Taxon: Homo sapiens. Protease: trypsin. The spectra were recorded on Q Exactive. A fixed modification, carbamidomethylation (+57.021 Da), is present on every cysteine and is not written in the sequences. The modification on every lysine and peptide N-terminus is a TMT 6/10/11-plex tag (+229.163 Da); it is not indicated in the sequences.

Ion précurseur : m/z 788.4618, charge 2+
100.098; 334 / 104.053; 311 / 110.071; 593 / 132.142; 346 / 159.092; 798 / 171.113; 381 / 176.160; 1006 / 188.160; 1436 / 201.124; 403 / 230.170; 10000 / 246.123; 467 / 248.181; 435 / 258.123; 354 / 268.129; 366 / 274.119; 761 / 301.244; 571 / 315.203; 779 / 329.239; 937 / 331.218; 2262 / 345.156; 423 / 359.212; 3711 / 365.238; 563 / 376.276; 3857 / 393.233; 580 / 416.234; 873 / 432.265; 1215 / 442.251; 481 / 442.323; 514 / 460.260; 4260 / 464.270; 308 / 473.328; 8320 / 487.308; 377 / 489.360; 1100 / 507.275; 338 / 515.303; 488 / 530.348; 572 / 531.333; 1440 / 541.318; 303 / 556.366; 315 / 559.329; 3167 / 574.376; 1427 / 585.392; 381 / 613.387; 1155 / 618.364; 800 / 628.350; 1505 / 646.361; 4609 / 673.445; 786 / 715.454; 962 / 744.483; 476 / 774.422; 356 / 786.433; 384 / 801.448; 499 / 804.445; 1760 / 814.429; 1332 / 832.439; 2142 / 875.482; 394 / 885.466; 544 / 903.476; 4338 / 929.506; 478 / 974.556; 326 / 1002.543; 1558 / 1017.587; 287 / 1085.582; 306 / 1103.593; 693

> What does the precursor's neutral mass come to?
It comes to 1574.909 Da, via (m/z − 1.00728) × 2.

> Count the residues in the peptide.
10 residues.

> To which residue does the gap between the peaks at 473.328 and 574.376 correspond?
The residue matching the gap of 101.048 is threonine (T), residue mass 101.048.

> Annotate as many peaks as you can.
376.276 [y1 +K]; 473.328 [y2 +P]; 574.376 [y3 +T]; 673.445 [y4 +V]; 744.483 [y5 +A]; 1017.587 [y7 +SW]; 359.212 [b1 +Q(+0.98)]; 460.260 [b2 +T]; 559.329 [b3 +V]; 646.361 [b4 +S]; 832.439 [b5 +W]; 903.476 [b6 +A]; 1002.543 [b7 +V]; 1103.593 [b8 +T]; 556.366 [y3-H2O]; 442.251 [b2-H2O]; 541.318 [b3-H2O]; 628.350 [b4-H2O]; 814.429 [b5-H2O]; 885.466 [b6-H2O]; 1085.582 [b8-H2O]; 331.218 [a1]; 432.265 [a2]; 531.333 [a3]; 618.364 [a4]; 804.445 [a5]; 875.482 [a6]; 974.556 [a7]; 171.113 [AV internal]; 201.124 [TV internal]; 246.123 [SW-CO internal]; 258.123 [WA internal]; 274.119 [SW internal]; 345.156 [SWA internal]; 159.092 [immonium W]; 230.170 [cleaved tag]

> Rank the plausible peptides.
Q(+0.98)TVSWAVTPK (prob. 0.99)

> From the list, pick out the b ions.
b1, b2, b3, b4, b5, b6, b7 and b8.

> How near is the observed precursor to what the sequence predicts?
The computed m/z is 788.4610; the error is therefore +1.1 ppm.

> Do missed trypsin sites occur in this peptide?
No, none.